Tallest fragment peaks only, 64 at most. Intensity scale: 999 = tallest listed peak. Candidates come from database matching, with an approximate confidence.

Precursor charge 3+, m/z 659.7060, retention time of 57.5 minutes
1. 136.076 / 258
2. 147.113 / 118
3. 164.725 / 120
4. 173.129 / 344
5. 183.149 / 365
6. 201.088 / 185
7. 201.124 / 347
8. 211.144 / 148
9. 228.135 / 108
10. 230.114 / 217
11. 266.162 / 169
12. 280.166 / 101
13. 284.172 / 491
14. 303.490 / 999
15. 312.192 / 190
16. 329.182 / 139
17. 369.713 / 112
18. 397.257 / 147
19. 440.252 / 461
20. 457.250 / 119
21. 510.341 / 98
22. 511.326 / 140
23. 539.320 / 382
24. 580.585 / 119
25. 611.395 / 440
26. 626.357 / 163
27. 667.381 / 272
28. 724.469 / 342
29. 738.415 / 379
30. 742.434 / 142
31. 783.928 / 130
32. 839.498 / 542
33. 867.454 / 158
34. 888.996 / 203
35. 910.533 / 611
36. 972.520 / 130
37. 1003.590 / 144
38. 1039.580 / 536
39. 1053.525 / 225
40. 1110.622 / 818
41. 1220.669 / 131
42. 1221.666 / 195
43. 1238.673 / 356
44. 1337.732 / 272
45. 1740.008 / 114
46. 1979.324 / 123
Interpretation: ISPLTQVQAEADLTLLHK
Reliability: almost certain, 99%
Other contenders: n/a
Calculated monoisotopic mass: 1976.0942 Da
Mass error: +1.0 ppm
Protein match: LD30995p (Dmel\CG10098, Q9VI64)
Protein's organism: Drosophila melanogaster
Identified fragments:
y1	147.113
a2	173.129
PL-CO internal	183.149
AE internal	201.088
b2	201.124
PL internal	211.144
QV internal	228.135
TQ internal	230.114
y2-H2O	266.162
b3-H2O	280.166
y2	284.172
PLT internal	312.192
TQV internal	329.182
y3	397.257
PLTQ internal	440.252
y4	510.341
PLTQV internal	539.320
y5	611.395
PLTQVQ internal	667.381
y6	724.469
y14²⁺	783.928
y7	839.498
y16²⁺	888.996
y8	910.533
y9	1039.580
y10	1110.622
y11-H2O	1220.669
y11-H2O iso1	1221.666
y11	1238.673
y12	1337.732

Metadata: Biological source: Drosophila melanogaster. Recorded for this sample: material: cultured cells; medium: Schneider's Drosophila medium; time: 48 h. Peptides were generated by digestion with trypsin. The fragmentation method was HCD, and the measurements were made on Q Exactive HF.